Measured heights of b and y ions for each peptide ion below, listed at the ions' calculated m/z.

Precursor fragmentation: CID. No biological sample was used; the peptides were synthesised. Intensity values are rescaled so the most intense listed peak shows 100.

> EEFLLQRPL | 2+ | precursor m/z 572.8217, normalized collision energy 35
229.155: 41 "y2+"
259.092: 4 "b2+"
313.703: 4 "y5++"
370.245: 4 "y6++"
385.256: 55 "y3+"
406.161: 10 "b3+"
443.779: 16 "y7++"
458.748: 12 "b7++"
507.274: 100 "b8++"
508.300: 33 "y8++"
513.314: 61 "y4+"
519.245: 12 "b4+"
626.398: 49 "y5+"
632.329: 12 "b5+"
739.482: 16 "y6+"
760.388: 12 "b6+"
886.551: 18 "y7+"
916.489: 49 "b7+"
1013.541: 4 "b8+"
1015.594: 6 "y8+"

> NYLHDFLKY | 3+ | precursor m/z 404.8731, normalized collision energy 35
182.081: 2 "y1+"
278.114: 17 "b2+"
310.176: 5 "y2+"
391.198: 2 "b3+"
411.711: 12 "y6++"
423.260: 8 "y3+"
468.253: 100 "y7++"
549.785: 13 "y8++"

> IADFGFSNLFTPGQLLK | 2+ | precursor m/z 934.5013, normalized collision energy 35
300.155: 1 "b3+"
373.281: 5 "y3+"
447.224: 2 "b4+"
501.340: 1 "y4+"
504.245: 2 "b5+"
558.361: 4 "y5+"
651.314: 5 "b6+"
655.414: 100 "y6+"
682.882: 1 "y12++"
738.346: 5 "b7+"
756.461: 58 "y7+"
784.927: 7 "y14++"
842.441: 3 "y15++"
852.389: 7 "b8+"
877.959: 2 "y16++"
903.530: 44 "y8+"
965.473: 14 "b9+"
1016.614: 10 "y9+"
1112.541: 21 "b10+"
1130.657: 10 "y10+"
1213.589: 30 "b11+"
1217.689: 21 "y11+"
1364.757: 6 "y12+"
1421.779: 7 "y13+"
1495.722: 5 "b14+"
1608.806: 5 "b15+"
1721.890: 5 "b16+"

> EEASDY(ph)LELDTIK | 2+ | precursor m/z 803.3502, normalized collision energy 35
259.092: 4 "b2+"
260.197: 10 "y2+"
330.130: 5 "b3+"
359.703: 2 "y6++"
361.245: 20 "y3+"
416.245: 6 "y7++"
417.162: 6 "b4+"
476.271: 59 "y4+"
532.189: 7 "b5+"
589.356: 53 "y5+"
595.273: 6 "y9++"
638.789: 97 "y10++"
674.308: 76 "y11++"
718.398: 78 "y6+"
738.829: 55 "y12++"
775.218: 100 "b6+"
831.482: 50 "y7+"
888.302: 5 "b7+"
1017.345: 15 "b8+"
1074.512: 43 "y8+"
1130.429: 16 "b9+"
1189.539: 37 "y9+"
1245.456: 10 "b10+"
1276.571: 41 "y10+"
1346.504: 5 "b11+"
1347.608: 18 "y11+"
1459.588: 3 "b12+"

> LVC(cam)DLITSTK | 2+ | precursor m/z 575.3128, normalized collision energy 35
213.160: 13 "b2+"
248.160: 1 "y2+"
335.193: 7 "y3+"
373.190: 8 "b3+"
389.221: 1 "y7++"
436.240: 17 "y4+"
469.237: 43 "y8++"
488.217: 3 "b4+"
518.771: 9 "y9++"
549.324: 10 "y5+"
601.301: 5 "b5+"
662.408: 6 "y6+"
714.385: 9 "b6+"
777.435: 19 "y7+"
815.433: 5 "b7+"
937.466: 100 "y8+"
1003.513: 1 "b9+"
1036.534: 2 "y9+"

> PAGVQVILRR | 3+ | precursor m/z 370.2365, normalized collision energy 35
169.097: 6 "b2+"
175.119: 3 "y1+"
392.761: 4 "y6++"
442.295: 2 "y7++"
444.304: 2 "y3+"
453.246: 1 "b5+"
467.795: 2 "b9++"
470.806: 100 "y8++"
506.325: 68 "y9++"
552.314: 2 "b6+"

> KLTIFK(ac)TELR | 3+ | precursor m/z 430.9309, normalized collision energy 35
175.119: 2 "y1+"
242.186: 2 "b2+"
259.650: 9 "y4++"
288.203: 16 "y2+"
302.197: 2 "b5++"
343.234: 2 "b3+"
344.703: 17 "y5++"
387.250: 100 "b6++"
417.246: 17 "y3+"
418.237: 17 "y6++"
437.773: 4 "b7++"
456.318: 19 "b4+"
474.779: 3 "y7++"
502.295: 13 "b8++"
518.293: 82 "y4+"
525.303: 2 "y8++"
558.837: 4 "b9++"
581.845: 1 "y9++"
603.386: 9 "b5+"
688.399: 5 "y5+"
773.492: 5 "b6+"